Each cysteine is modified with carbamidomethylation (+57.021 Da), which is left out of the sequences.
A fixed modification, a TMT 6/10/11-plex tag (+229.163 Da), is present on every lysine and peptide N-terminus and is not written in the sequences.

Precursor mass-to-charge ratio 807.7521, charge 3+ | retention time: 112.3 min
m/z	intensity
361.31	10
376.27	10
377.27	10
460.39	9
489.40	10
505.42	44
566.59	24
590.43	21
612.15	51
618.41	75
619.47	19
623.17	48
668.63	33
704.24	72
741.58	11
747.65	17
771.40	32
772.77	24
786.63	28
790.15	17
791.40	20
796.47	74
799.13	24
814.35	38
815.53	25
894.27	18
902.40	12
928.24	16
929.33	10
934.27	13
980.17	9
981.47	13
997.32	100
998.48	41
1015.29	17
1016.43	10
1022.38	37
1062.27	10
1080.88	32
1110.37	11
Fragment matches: 361.31 = y3, 460.39 = y4, 618.41 = y6, 814.35 = y8, 928.24 = y9, 1015.29 = y10, 997.32 = y19^2+, 771.40 = b6, 934.27 = b7, 668.63 = b10^2+, 704.24 = b11^2+, 747.65 = b12^2+, 902.40 = b15^2+, 981.47 = b17^2+, 1080.88 = b19^2+, 619.47 = y6 13C, 815.53 = y8 13C, 929.33 = y9 13C, 1016.43 = y10 13C
Interpretation: AQDAGVYQCLASNPVGTVVSR
Match confidence: near certain
Not ruled out: none close
PTMs: only the fixed ones
Molecular formula: C100[13C]4H170N29[15N]O34S
Explained intensity: 51%
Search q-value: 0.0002
Protein match: Contactin-2 (CNTN2, Q02246)
Protein's organism: Homo sapiens
Measured neutral mass: 2420.234 Da
Stretches of unproven order: A1-Q2, D3-V6, Q8-L10, P14-V15, G16-T17, S20-R21

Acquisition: The origin of the sample is Homo sapiens. Recorded for this sample: run type: fraction series; material: hiPSC-derived pancreatic endocrine cells and adult pancreatic islets (mixed in TMT pool); extract: basic pH reversed-phase peptide fraction. Protein cleavage by trypsin. Spectra were acquired by CID fragmentation; the instrument was Orbitrap Fusion. Fragment masses are of low resolution, good to about 0.5 m/z.